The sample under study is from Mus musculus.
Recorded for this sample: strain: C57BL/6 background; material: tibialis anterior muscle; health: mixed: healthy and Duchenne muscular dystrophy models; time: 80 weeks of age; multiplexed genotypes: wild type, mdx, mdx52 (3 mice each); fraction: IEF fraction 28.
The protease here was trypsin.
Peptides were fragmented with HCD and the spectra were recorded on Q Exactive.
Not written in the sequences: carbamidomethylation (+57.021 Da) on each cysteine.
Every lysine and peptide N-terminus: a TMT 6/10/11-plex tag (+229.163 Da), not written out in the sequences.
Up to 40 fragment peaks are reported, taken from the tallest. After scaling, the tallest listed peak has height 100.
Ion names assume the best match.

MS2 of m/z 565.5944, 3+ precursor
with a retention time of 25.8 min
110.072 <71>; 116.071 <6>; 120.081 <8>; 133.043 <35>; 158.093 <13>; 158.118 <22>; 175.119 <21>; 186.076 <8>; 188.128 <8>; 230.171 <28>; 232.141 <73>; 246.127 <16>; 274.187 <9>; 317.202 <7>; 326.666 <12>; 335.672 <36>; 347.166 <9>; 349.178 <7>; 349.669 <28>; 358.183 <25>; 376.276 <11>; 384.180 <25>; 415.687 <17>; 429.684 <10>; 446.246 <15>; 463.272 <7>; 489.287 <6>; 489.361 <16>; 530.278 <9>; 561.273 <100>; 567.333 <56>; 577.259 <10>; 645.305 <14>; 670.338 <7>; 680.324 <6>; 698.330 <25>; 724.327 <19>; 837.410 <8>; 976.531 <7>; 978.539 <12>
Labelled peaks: 175.119 [y1], 232.141 [y2], 347.166 [y3], 577.259 [y5], 724.327 [y6], 837.410 [y7], 317.202 [b1], 446.246 [b2], 561.273 [b3], 698.330 [b4], 349.669 [b4²⁺], 429.684 [b5²⁺], 158.093 [y1-NH3], 680.324 [b4-H2O], 670.338 [a4], 110.072 [imm(H)], 120.081 [imm(F)], 133.043 [imm(C(cam))], 230.171 [intact tag]
Possible identities:
1. SEDHCIFTEDGR, confident
PTMs: only the fixed ones
Cleavages seen: 10 of 11
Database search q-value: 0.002
Order not shown by the fragments: T8-E9